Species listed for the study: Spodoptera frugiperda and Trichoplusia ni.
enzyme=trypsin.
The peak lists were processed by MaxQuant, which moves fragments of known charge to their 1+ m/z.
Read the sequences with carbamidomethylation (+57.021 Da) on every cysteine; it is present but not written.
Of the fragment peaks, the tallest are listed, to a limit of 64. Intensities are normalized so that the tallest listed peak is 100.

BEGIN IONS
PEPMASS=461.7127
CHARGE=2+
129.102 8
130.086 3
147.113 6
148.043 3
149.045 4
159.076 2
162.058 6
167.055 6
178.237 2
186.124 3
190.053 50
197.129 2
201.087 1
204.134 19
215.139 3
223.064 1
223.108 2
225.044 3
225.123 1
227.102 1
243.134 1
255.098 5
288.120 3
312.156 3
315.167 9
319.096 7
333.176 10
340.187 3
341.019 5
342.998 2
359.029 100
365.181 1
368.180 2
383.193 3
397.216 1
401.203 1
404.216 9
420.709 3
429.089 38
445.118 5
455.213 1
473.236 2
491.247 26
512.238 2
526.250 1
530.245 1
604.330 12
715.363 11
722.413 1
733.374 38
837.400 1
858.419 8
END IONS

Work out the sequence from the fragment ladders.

The neutral mass is 921.411 Da for the 2+ precursor at m/z 461.7127.

y series, reading in from the C-terminus, initial value water plus a proton (19.018):
y1 147.113: +128.095 = K
y2 204.134: +57.021 = G
y3 333.176: +129.042 = E
y4 404.216: +71.040 = A
y5 491.247: +87.031 = S
y6 604.330: +113.083 = L/I
y7 733.374: +129.044 = E
From the final y ion to the full peptide (MH+): 189.04 = M(+15.99) with the terminal +42.01

Reading the b ions from the N-terminus, with a proton (1.007) as the start:
b1 190.053: +189.046 = M(+15.99) with the terminal +42.01
b2 319.096: +129.043 = E

For the matched peptide, (+42.01)-M(+15.99)ELSAEGK, the calculated mass is 921.411 Da. The mass differences alone cannot distinguish L from I.

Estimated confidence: very strong, 99%
Fragment matches: y1-H2O (129.102), y1-NH3 (130.086), y1 (147.113), internal SA (159.076), a1 (162.058), y2-H2O (186.124), b1 (190.053), internal AE (201.087), y2 (204.134), internal EL-CO (215.139), internal EL-H2O (225.123), internal EL (243.134), b2-CH4SO (255.098), internal SAE (288.120), y3-H2O (315.167), b2 (319.096), y3 (333.176), b3-CH4SO (368.180), internal ELSA (401.203), y4 (404.216), b4-CH4SO (455.213), y5-H2O (473.236), y5 (491.247), b5-CH4SO (526.250), y6 (604.330), y7-H2O (715.363), y7 (733.374)